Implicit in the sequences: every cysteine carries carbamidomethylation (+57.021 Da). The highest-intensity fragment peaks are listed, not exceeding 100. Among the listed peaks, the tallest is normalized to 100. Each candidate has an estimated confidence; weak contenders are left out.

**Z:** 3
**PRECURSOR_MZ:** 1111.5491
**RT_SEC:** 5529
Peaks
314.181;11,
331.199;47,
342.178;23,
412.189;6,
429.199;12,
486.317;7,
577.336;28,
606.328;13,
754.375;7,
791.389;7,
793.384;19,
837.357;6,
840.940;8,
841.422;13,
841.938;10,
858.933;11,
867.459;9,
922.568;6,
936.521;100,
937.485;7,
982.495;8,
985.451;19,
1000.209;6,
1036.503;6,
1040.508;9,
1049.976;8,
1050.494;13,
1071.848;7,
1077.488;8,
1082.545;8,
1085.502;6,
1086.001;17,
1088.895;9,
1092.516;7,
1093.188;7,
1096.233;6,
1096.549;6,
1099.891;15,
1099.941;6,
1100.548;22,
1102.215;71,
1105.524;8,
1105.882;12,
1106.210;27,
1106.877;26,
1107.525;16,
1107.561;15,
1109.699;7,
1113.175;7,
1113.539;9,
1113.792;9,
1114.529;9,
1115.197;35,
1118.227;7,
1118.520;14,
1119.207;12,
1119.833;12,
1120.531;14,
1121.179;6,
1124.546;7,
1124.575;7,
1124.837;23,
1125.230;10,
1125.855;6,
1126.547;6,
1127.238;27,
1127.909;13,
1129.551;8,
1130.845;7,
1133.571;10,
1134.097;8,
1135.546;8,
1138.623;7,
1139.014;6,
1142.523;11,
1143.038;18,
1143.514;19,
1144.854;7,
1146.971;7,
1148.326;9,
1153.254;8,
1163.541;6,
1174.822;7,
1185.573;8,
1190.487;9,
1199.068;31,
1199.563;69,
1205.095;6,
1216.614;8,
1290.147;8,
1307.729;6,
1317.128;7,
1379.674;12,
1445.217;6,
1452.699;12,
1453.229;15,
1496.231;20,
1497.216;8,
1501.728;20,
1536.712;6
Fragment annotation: 331.199 = y(3) +PSK | 577.336 = y(5) +FV | 936.521 = y(8) +PYV | 1290.147 = y(22)^2 | 1496.231 = y(26)^2 | 342.178 = b(4) | 754.375 = b(8) | 867.459 = b(9) +I | 791.389 = b(15)^2 | 1049.976 = b(19)^2 | 1085.502 = b(20)^2 +A | 1142.523 = b(21)^2 +N | 1199.068 = b(22)^2 +I | 1501.728 = b(27)^2 | 314.181 = a(4) | 1105.882 = p-NH3^3 | 606.328 = internal PYVFV | 1106.210 = p-NH3^3 isotope | 1199.563 = b(22)^2 isotope
Match: AGNVSPIDIYSHMPVVCEEANIPYVFVPSK, probable, 90%
Mods: only the fixed ones
Formula: C151H230N36O45S2
Error: -0.1 ppm
Matched intensity: 34%
Cleavages seen: 10 of 29
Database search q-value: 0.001
Precursor neutral mass: 3331.625 Da
Specificity: one end was not made by the enzyme

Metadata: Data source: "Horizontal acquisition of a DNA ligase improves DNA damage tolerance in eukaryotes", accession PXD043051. In terms of species, the sample is from Adineta vaga. The sample: material: whole animal soluble protein extract. For digestion, trypsin was used. MS instrument: timsTOF Pro.